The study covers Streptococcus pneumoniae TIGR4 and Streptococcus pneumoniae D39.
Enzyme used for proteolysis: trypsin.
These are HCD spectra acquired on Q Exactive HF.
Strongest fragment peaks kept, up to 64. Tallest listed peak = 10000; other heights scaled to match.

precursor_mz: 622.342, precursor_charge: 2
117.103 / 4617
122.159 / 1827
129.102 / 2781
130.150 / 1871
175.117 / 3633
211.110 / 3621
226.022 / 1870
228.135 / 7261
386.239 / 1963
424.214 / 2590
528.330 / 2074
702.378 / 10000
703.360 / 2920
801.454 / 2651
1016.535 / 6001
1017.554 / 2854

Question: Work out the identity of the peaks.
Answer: y1 = 175.12; y4 = 528.33; y6 = 702.38; y7 = 801.45; y9 = 1016.54; b2 = 228.14; b2-NH3 = 211.11

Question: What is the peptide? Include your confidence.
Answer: {"VQTNVSSPQKR": "99%"}